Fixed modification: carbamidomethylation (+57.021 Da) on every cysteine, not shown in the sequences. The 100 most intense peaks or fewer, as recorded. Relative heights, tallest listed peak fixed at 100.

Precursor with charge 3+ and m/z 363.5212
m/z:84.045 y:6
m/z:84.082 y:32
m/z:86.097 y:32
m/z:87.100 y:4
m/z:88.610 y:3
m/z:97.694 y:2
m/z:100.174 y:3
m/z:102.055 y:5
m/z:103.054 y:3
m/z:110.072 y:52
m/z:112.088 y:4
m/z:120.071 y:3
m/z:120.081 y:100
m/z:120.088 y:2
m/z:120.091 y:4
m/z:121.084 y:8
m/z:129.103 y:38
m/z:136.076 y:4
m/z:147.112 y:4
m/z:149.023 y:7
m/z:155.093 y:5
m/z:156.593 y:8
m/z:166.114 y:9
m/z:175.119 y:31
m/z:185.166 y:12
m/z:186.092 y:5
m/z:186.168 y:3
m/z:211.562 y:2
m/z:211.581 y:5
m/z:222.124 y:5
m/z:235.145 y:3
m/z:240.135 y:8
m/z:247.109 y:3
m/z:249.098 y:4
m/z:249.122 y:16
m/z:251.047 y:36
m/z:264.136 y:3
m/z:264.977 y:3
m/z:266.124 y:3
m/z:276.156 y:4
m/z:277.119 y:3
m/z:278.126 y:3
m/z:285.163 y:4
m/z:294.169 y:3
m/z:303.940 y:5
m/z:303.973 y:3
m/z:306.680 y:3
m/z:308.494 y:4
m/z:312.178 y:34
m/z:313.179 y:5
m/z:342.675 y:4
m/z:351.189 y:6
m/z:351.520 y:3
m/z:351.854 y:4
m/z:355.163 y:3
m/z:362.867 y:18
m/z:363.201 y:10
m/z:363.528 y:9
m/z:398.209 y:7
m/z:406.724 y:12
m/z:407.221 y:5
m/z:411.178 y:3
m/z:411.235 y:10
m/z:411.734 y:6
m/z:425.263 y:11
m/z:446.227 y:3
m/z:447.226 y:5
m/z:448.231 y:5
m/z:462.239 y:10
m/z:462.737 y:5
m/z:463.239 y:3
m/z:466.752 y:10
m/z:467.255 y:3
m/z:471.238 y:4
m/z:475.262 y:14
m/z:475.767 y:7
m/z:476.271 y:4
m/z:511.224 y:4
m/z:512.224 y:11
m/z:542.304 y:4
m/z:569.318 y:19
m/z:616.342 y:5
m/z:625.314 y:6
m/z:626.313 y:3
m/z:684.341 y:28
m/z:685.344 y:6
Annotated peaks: 175.119: y1 +R, 312.178: y2 +H, 156.593: y2++, 425.263: y3 +I, 569.318: y5 +GS, 285.163: y5++, 684.341: y6 +D, 342.675: y6++, 406.724: y7++ +K, 277.119: b2 +FE, 294.169: y2-H2O, 276.156: y5-H2O++, 398.209: y7-NH3++, 462.239: y8-H2O++, 249.122: a2, 84.045: immonium E-H2O, 84.082: immonium K-NH3, 86.097: immonium L/I, 102.055: immonium E, 110.072: immonium H, 112.088: immonium R-NH3, 120.081: immonium F, 87.100: immonium L/I 13C, 121.084: immonium F 13C, 313.179: y2 13C, 407.221: y7++ 13C, 462.737: y8-H2O++ 13C, 463.239: y8-H2O++ 13C2, 685.344: y6 13C
Proposed sequence: FEKDGSIHR - confident
Modified residues: none
Formula: C47H73N15O15
Calculated mass: 1087.5411 Da
Precursor error: +0.7 ppm
Intensity explained: 56%
Backbone bonds with an ion: 6 of 8
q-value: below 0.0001
Species: Mus musculus

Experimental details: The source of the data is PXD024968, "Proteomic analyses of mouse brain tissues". The biological source of the sample is Mus musculus. Digestion protease: trypsin. Fragmentation by HCD; spectra measured on Q Exactive HF.